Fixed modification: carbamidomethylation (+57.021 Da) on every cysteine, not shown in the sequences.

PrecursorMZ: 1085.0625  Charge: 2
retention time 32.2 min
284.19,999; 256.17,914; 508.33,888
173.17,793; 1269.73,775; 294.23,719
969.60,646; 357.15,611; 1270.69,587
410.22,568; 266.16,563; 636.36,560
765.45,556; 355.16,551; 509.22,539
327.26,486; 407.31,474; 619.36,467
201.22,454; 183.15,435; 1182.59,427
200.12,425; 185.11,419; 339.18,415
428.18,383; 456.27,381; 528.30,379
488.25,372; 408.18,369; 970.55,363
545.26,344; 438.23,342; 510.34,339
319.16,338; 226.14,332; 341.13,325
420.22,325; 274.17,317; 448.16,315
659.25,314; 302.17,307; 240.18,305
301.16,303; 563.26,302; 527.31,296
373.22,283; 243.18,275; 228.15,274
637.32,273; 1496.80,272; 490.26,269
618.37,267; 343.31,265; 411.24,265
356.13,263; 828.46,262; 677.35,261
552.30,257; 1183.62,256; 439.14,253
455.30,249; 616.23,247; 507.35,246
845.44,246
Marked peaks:
a2 173.17
b2-H2O 183.15
b2 201.22
a3 274.17
b3-H2O 284.19
y2 294.23
b3 302.17
b4-H2O 355.16
b4 373.22
y3 407.31
b5-H2O 456.27
y4-H2O 490.26
y4 508.33
b6-H2O 527.31
b6 545.26
y5-H2O 618.37
y5 636.36
y5 iso1 637.32
y6 765.45
y8 969.60
y8 iso1 970.55
y10 1182.59
y11 1269.73
y11 iso1 1270.69
y13 1496.80
Proposed peptide: VTTATAQNLSVNGFEQTLFK, confident
Chemical formula: C96H153N25O32
Calculated mass: 2168.1113 Da
Error: -0.4 ppm
Bond coverage: 13 of 19
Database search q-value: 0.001
Neutral mass: 2168.110 Da

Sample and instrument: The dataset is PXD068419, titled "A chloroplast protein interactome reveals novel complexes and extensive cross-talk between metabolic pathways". Sample species: Chlamydomonas reinhardtii. Recorded for this sample: material: cells; genotype: expressing Venus-3xFLAG-tagged chloroplast protein; treatment: anti-FLAG affinity purification; medium: TP medium, air bubbling, 150 umol photons m-2 s-1 light; extract: FLAG pull-down eluate, in-gel tryptic digest. Enzyme used for proteolysis: trypsin. Analysis was carried out on Orbitrap Fusion Lumos. Fragment masses are of low resolution, good to about 0.5 m/z.